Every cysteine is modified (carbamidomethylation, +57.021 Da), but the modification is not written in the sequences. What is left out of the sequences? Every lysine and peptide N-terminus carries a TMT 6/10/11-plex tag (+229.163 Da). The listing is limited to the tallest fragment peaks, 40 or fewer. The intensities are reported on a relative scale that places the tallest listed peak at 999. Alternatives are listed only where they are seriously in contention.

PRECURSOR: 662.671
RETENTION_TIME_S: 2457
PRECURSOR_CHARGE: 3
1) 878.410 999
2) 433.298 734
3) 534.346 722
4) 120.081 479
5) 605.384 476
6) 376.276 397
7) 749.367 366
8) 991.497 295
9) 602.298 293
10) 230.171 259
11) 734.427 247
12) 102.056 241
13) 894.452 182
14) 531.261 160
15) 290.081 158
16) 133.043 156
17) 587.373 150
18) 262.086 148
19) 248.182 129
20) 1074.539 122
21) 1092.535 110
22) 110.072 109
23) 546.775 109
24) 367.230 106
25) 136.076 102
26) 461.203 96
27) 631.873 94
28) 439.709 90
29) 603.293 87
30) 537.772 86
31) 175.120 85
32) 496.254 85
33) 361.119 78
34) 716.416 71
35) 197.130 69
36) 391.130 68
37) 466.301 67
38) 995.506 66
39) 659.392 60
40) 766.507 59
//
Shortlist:
- EGDAFELTCEATGK	99%
Elemental formula: C79[13C]8H138N18[15N]2O30S
Calculated monoisotopic mass: 1984.9818 Da
Matched intensity: 83%
Bond coverage: 11 of 13
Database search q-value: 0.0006
Protein's organism: Rattus norvegicus
Measured neutral mass: 1984.991 Da
Stretches of unproven order: E1-D3
Peak labels:
| m/z | ion |
|---|---|
| 102.056 | immonium E |
| 120.081 | immonium F |
| 133.043 | immonium C(cam) |
| 230.171 | whole tag |
| 262.086 | int(TC) |
| 290.081 | int(CE) |
| 361.119 | int(CEA) |
| 376.276 | y1 |
| 391.130 | int(TCE) |
| 433.298 | y2 |
| 531.261 | b3 |
| 534.346 | y3 |
| 587.373 | y4-H2O |
| 602.298 | b4 |
| 605.384 | y4 |
| 716.416 | y5-H2O |
| 734.427 | y5 |
| 749.367 | b5 |
| 878.410 | b6 |
| 894.452 | y6 |
| 991.497 | b7 |
| 995.506 | y7 |
| 1074.539 | b8-H2O |
| 1092.535 | b8 |

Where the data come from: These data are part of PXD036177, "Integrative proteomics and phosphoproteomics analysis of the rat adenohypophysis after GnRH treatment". The specimen is from Rattus norvegicus. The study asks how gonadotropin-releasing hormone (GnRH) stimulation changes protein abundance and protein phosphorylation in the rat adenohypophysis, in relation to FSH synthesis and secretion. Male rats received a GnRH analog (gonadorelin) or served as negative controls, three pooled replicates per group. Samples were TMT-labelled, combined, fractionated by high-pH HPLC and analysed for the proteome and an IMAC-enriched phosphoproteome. Sample details: material: adenohypophysis; multiplexed conditions: negative control and GnRH (gonadorelin) treated. Protein cleavage by trypsin. Spectra from Q Exactive HF, fragmentation method HCD.